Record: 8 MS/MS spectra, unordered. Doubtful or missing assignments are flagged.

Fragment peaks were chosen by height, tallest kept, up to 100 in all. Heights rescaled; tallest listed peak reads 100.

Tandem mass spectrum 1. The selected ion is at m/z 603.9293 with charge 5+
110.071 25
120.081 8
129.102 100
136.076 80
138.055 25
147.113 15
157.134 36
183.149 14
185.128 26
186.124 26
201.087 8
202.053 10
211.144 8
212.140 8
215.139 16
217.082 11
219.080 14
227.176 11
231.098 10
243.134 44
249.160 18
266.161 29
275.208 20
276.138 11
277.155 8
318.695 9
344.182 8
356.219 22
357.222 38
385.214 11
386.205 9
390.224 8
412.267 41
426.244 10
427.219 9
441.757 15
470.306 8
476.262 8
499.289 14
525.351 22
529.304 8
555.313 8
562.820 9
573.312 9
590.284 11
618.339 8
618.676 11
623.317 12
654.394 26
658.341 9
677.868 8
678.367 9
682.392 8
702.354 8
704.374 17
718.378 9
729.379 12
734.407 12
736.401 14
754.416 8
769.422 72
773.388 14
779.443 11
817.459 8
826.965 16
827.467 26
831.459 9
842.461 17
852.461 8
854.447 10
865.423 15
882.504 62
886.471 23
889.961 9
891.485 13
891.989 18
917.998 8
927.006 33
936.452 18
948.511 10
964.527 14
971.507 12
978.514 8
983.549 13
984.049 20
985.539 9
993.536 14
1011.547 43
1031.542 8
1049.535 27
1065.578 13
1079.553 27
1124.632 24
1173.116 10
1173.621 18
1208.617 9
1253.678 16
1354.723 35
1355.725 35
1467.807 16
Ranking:
1. IAM[Oxidation]KPLSEYLAEGKITELELDEIHKK with an M+1 precursor (prob. 99%)
Matched peaks: 129.10 is y1-H2O; 136.08 is Y immonium; 769.42 is y6; 882.50 is y7; 243.13 is internal EL; 1011.55 is y8; 412.27 is y3; 157.13 is a2; 1355.73 is b13-CH4SO; 1354.72 is y11; 927.01 is y16²⁺; 266.16 is internal HK; 1049.54 is b9; 654.39 is y5; 186.12 is internal GK; 827.47 is y14²⁺ iso1; 185.13 is b2; 110.07 is H immonium; 1124.63 is y9; 886.47 is b8; 356.22 is internal LEL; 525.35 is y4; 275.21 is y2; 984.05 is y17²⁺ iso1; 891.99 is y15²⁺ iso1; 249.16 is internal YL-CO; 1173.62 is y20²⁺ iso1; 1253.68 is y10; 826.97 is y14²⁺; 215.14 is internal IT; 1467.81 is y12; 441.76 is y7²⁺; 147.11 is y1; 219.08 is internal AM[Oxidation]; 183.15 is internal PL-CO; 993.54 is y8-H2O; 891.49 is y15²⁺; 983.55 is y17²⁺; 734.41 is y12²⁺; 618.68 is y16³⁺ iso1; 385.21 is y6²⁺; 276.14 is internal M[Oxidation]K; 217.08 is internal SE; 590.28 is internal PLSEY; 1173.12 is y20²⁺; 231.10 is internal TE; 427.22 is internal PLSE; 386.21 is internal AEGK; 985.54 is b9-CH4SO; 318.70 is y5-H2O²⁺; 678.37 is y11²⁺ iso1; 562.82 is y9²⁺; 277.16 is internal YL; 852.46 is y22³⁺; 201.09 is internal AE; 618.34 is y16³⁺; 211.14 is internal PL; 754.42 is prec⁴⁺; 677.87 is y11²⁺; 344.18 is internal ITE; 918.00 is y16-H2O²⁺

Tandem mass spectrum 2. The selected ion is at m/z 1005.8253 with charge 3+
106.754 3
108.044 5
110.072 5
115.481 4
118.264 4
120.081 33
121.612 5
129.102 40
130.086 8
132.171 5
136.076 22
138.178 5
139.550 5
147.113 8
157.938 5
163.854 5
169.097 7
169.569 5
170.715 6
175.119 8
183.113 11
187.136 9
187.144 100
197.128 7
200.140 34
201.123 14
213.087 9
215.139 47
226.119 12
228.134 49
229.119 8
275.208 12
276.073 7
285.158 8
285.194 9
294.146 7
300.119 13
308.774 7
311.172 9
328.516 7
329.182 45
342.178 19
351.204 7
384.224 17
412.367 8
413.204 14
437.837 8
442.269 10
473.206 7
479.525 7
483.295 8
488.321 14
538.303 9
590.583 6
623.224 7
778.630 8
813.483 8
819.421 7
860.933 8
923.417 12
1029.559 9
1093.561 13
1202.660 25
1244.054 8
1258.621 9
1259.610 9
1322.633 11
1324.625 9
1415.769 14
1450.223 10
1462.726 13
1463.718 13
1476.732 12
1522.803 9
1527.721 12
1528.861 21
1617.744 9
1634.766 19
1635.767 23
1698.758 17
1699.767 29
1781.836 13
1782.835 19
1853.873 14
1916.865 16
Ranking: unassigned

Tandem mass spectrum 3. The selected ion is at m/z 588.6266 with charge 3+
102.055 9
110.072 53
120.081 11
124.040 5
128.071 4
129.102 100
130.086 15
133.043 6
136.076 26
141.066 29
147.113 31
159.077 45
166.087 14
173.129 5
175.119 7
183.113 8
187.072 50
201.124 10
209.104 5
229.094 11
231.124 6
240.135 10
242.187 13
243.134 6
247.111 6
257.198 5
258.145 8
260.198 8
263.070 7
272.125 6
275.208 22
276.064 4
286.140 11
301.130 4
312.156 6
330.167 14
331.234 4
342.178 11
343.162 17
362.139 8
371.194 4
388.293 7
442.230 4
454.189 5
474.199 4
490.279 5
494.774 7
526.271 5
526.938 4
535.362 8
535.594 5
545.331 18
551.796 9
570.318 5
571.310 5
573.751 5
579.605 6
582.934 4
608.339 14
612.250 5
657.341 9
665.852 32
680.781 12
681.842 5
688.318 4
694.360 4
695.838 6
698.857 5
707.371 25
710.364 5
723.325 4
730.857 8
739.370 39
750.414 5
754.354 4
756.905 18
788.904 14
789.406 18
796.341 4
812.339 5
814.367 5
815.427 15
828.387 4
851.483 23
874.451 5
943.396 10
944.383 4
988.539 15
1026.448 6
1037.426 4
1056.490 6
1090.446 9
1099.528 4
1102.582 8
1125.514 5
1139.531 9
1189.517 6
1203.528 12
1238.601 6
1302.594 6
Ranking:
1. GEVM[Oxidation]DLNHGQMFLKK with an M+1 precursor (prob. 99%)
Matched peaks: 129.10 is y1-H2O; 110.07 is H immonium; 187.07 is b2; 159.08 is a2; 739.37 is y12²⁺; 665.85 is y11²⁺; 147.11 is y1; 707.37 is y12-CH4SO²⁺; 851.48 is y7; 275.21 is y2; 756.91 is y13-CH4SO²⁺; 789.41 is y13²⁺ iso1; 343.16 is internal DLN; 988.54 is y8; 130.09 is y1-NH3; 788.90 is y13²⁺; 608.34 is y10²⁺; 120.08 is F immonium; 286.14 is b3; 657.34 is y11-NH3²⁺; 102.06 is E immonium; 551.80 is y9²⁺; 362.14 is internal VM[Oxidation]D; 1102.58 is y9; 535.36 is y4; 730.86 is y12-NH3²⁺; 258.15 is a3; 388.29 is y3; 494.77 is y8²⁺; 526.27 is y13³⁺; 454.19 is internal HGQM; 257.20 is y2-H2O

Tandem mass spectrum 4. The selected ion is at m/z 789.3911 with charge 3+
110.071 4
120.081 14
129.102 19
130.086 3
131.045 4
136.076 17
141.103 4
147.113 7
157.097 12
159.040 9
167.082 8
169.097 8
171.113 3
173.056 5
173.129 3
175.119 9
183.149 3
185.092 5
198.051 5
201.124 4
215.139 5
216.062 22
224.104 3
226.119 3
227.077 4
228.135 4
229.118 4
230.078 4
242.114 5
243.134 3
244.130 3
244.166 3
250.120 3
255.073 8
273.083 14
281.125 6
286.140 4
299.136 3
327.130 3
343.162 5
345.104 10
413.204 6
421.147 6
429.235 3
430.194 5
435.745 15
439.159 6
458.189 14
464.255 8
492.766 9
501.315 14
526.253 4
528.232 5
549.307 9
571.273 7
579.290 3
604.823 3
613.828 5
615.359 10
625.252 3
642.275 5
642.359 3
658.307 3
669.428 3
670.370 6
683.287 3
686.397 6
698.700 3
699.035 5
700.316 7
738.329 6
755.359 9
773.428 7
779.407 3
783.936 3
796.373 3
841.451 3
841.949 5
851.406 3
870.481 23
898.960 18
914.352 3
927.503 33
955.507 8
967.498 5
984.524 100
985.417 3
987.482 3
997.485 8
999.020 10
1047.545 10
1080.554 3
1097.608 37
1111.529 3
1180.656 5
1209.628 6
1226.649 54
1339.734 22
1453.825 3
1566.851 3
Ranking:
1. [Acetyl]-DGGPSLDDNLIEIGGPSANPTKR with an M+1 precursor (prob. 99%)
Matched peaks: 984.52 is y10; 1226.65 is y12; 1097.61 is y11; 927.50 is y9; 870.48 is y8; 1339.73 is y13; 898.96 is y17²⁺; 435.75 is y8²⁺; 458.19 is internal LDDN; 501.32 is y4; 157.10 is internal PS-CO; 999.02 is y19²⁺; 345.10 is internal DDN; 615.36 is y5; 1047.55 is y20²⁺; 492.77 is y10²⁺; 175.12 is y1; 549.31 is y11²⁺; 955.51 is y18²⁺; 464.26 is y9²⁺; 167.08 is internal PS-H2O; 773.43 is y7; 686.40 is y6; 413.20 is internal PSLD; 1209.63 is y12-NH3; 670.37 is y13²⁺; 841.95 is y16²⁺ iso1; 185.09 is internal PS; 699.04 is y20³⁺ iso1; 967.50 is y10-NH3; 642.28 is internal PSLDDN; 613.83 is y12²⁺; 343.16 is internal DNL; 215.14 is internal IE-CO; 242.11 is internal GPS; 528.23 is internal PSLDD; 229.12 is internal LD; 230.08 is internal DN; 228.14 is internal NL; 201.12 is internal SL; 841.45 is y16²⁺; 171.11 is internal IG; 173.13 is internal SL-CO; 243.13 is internal IE; 299.14 is internal GGPS; 604.82 is y12-H2O²⁺; 1566.85 is y15; 698.70 is y20³⁺; 783.94 is y15²⁺; 224.10 is internal GPS-H2O

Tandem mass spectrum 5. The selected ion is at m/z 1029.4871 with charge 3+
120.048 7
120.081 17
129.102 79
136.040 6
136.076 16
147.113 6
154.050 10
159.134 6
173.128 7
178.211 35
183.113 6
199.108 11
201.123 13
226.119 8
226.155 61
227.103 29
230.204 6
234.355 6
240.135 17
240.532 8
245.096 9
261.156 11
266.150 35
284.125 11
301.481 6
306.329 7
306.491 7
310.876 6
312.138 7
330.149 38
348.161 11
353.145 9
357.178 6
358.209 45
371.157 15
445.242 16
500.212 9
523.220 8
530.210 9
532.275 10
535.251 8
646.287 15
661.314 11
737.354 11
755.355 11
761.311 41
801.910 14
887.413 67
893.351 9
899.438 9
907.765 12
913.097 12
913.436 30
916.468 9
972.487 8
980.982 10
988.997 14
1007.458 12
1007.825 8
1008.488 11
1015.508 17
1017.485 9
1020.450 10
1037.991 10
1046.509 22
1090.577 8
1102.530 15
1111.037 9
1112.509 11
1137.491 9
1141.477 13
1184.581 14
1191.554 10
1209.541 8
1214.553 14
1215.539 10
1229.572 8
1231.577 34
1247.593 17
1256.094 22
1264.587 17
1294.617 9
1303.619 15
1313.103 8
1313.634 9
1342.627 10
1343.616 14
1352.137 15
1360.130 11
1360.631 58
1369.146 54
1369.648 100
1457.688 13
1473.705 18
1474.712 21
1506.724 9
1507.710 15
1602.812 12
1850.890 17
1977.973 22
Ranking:
1. ISM[Oxidation]PEGSFQN[Deamidated]FVEKIESEKPEESSPKN with an M+2 precursor (prob. 95%)
Matched peaks: 1369.65 is y24²⁺ iso1; 887.41 is y8; 1360.63 is y12; 1369.15 is y24²⁺; 358.21 is y3; 330.15 is b3-H2O; 1231.58 is y11; 913.44 is y24³⁺ iso1; 1046.51 is y18²⁺; 1256.09 is y22²⁺; 1474.71 is y13 iso1; 1473.71 is y13; 1015.51 is y9; 1247.59 is y22-NH3²⁺; 120.08 is F immonium; 445.24 is y4; 371.16 is internal PEGS; 646.29 is internal PEGSFQ; 1214.55 is y11-NH3; 1343.62 is y12-H2O iso1; 989.00 is y17²⁺; 201.12 is b2; 913.10 is y24³⁺; 261.16 is y2; 1360.13 is y24-H2O²⁺; 348.16 is b3; 284.13 is internal PEG; 661.31 is y6; 737.35 is y13²⁺; 1342.63 is y12-H2O; 532.28 is y5; 1037.99 is y18-NH3²⁺; 1215.54 is y11-NH3 iso1; 530.21 is internal PEESS; 173.13 is a2; 183.11 is b2-H2O

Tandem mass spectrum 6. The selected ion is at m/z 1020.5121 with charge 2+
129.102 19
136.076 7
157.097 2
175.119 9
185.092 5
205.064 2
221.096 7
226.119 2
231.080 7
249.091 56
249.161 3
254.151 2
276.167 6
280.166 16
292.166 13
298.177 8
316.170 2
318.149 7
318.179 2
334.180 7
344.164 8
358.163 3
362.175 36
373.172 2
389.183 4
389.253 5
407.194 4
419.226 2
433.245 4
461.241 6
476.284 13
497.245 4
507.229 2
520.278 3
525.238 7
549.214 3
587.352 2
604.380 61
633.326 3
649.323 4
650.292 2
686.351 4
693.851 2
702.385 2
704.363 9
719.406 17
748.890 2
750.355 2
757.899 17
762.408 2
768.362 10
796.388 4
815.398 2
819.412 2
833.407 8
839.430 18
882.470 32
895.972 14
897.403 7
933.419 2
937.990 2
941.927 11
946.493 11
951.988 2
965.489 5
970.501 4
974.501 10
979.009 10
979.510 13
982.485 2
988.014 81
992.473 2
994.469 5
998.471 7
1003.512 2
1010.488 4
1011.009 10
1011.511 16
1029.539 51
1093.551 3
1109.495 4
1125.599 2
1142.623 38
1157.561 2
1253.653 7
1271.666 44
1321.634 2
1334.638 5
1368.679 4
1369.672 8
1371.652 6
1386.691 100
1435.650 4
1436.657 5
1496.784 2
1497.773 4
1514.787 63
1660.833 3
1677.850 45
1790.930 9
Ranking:
1. M[Oxidation]TLYKDELFYDKSITR with an M+1 precursor (prob. 99%)
Matched peaks: 1386.69 is y11; 988.01 is prec-CH4SO²⁺; 1514.79 is y12; 604.38 is y5; 249.09 is b2; 1029.54 is y8; 1677.85 is y13; 1271.67 is y10; 1142.62 is y9; 362.18 is b3; 882.47 is y7; 839.43 is y13²⁺; 719.41 is y6; 757.90 is y12²⁺; 1011.51 is prec-H2O²⁺ iso1; 895.97 is y14²⁺; 292.17 is internal YK; 476.28 is y4; 946.49 is y15²⁺; 1011.01 is prec-H2O²⁺; 768.36 is b6; 175.12 is y1; 1790.93 is y14; 704.36 is b6-CH4SO; 833.41 is b7-CH4SO; 298.18 is b3-CH4SO; 1369.67 is y11-NH3; 344.16 is b3-H2O; 897.40 is b7; 136.08 is Y immonium; 231.08 is b2-H2O; 525.24 is b4; 334.18 is a3; 221.10 is a2; 1253.65 is y10-H2O; 461.24 is b4-CH4SO; 276.17 is y2; 1371.65 is b11-CH4SO; 185.09 is b2-CH4SO; 1436.66 is b11 iso1; 389.25 is y3; 1010.49 is b8; 1368.68 is y11-H2O; 497.25 is a4; 1497.77 is y12-NH3; 407.19 is internal YKD; 1435.65 is b11; 1093.55 is b9-CH4SO; 358.16 is internal DEL; 1660.83 is y13-NH3; 520.28 is internal LYKD; 937.99 is y15-NH3²⁺; 693.85 is y11²⁺; 1125.60 is y9-NH3; 587.35 is y5-NH3; 982.49 is a8; 507.23 is b4-H2O; 1157.56 is b9; 750.36 is b6-H2O; 702.39 is y6-NH3; 992.47 is b8-H2O; 373.17 is internal KDE; 1496.78 is y12-H2O; 748.89 is y12-H2O²⁺

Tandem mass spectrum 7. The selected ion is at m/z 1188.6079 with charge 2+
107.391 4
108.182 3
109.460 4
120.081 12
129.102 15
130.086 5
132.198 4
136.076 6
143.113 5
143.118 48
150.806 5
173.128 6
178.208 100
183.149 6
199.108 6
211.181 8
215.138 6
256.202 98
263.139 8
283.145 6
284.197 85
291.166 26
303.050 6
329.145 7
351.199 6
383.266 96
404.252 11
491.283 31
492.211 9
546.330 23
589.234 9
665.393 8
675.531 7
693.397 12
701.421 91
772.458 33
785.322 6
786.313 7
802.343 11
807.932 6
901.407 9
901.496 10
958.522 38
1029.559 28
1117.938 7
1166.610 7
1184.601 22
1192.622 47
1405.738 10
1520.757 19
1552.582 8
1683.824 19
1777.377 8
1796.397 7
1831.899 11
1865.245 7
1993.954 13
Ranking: unknown

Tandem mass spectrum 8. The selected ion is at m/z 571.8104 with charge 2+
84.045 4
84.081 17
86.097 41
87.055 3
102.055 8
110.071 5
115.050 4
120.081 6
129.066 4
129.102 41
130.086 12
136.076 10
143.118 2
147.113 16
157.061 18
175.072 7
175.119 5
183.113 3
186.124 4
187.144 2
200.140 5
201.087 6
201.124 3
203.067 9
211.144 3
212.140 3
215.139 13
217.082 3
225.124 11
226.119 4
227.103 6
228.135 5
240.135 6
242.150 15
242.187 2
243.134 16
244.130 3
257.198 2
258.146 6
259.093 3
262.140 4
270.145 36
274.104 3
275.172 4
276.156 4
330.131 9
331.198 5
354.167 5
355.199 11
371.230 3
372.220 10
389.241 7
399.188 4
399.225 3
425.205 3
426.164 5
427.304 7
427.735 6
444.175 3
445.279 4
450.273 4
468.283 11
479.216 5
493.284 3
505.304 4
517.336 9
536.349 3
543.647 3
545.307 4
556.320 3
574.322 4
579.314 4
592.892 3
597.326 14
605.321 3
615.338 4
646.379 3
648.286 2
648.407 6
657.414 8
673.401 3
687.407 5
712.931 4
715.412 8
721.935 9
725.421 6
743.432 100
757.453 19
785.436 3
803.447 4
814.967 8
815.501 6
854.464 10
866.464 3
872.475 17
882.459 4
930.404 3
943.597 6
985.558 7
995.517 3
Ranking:
1. [Acetyl]-NLEPEKLEK with an M+1 precursor (prob. 99%)
Matched peaks: 743.43 is y6; 129.10 is y1-H2O; 86.10 is L/I immonium; 270.15 is b2; 157.06 is b1; 84.08 is K-NH3 immonium; 872.48 is y7; 147.11 is y1; 243.13 is internal LE; 242.15 is a2; 597.33 is internal PEKLE; 215.14 is internal LE-CO; 130.09 is y1-NH3; 225.12 is internal LE-H2O; 468.28 is internal PEKL; 355.20 is internal PEK; 372.22 is y6²⁺; 854.46 is y7-H2O; 517.34 is y4; 102.06 is E immonium; 389.24 is y3; 985.56 is y8; 258.15 is y2-H2O; 227.10 is internal EP; 427.74 is y7-H2O²⁺; 725.42 is y6-H2O; 479.22 is b4-NH3; 276.16 is y2; 399.19 is b3; 84.05 is E-H2O immonium; 129.07 is a1; 646.38 is y5; 371.23 is y3-H2O; 493.28 is y8²⁺; 866.46 is b7; 87.06 is N immonium; 242.19 is internal KL

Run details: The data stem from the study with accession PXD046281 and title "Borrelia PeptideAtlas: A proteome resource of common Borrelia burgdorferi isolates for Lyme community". The origin of the sample is Borreliella burgdorferi.